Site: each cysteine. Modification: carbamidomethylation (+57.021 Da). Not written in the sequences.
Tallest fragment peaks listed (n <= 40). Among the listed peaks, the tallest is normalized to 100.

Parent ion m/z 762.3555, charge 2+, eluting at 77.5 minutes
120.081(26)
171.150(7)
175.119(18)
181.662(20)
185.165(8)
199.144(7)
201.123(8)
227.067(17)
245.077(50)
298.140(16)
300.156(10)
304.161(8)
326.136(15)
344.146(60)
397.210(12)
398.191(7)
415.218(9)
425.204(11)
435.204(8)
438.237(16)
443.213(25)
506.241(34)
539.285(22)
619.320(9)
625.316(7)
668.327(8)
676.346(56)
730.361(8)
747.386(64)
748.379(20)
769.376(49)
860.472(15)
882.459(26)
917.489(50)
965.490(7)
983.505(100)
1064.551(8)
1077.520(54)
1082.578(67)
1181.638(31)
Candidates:
- LGEM(ox)CGLAGIAMER [0.99]
Monoisotopic mass: 1522.6942 Da
Mass error: +1.5 ppm
Share of listed intensity explained: 34%
Bond coverage: 11 of 13
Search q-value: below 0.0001
Taxon: Mycobacterium tuberculosis
Peak labels:
120.081(26) "?"
171.150(7) "?"
175.119(18) "y1"
181.662(20) "?"
185.165(8) "?"
199.144(7) "?"
201.123(8) "?"
227.067(17) "?"
245.077(50) "?"
298.140(16) "?"
300.156(10) "b3"
304.161(8) "y2"
326.136(15) "?"
344.146(60) "?"
397.210(12) "?"
398.191(7) "?"
415.218(9) "?"
425.204(11) "?"
435.204(8) "y3"
438.237(16) "?"
443.213(25) "?"
506.241(34) "y4"
539.285(22) "?"
619.320(9) "y5"
625.316(7) "?"
668.327(8) "?"
676.346(56) "y6"
730.361(8) "y7-NH3"
747.386(64) "y7"
748.379(20) "?"
769.376(49) "?"
860.472(15) "y8"
882.459(26) "?"
917.489(50) "y9"
965.490(7) "?"
983.505(100) "?"
1064.551(8) "?"
1077.520(54) "y10"
1082.578(67) "?"
1181.638(31) "?"
Probably co-isolated: EDVVVTITETGYAK/2 at m/z 762.89, with b2 245.077, b3 344.146, y4 438.237, b4 443.213, y5 539.285, y6 668.327, y7 769.376, y8 882.459, y9 983.505, y10 1082.578, y11 1181.638

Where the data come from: The sample analysed here came from Mycobacterium tuberculosis H37Rv. For digestion, trypsin was used. The data come from Orbitrap Eclipse.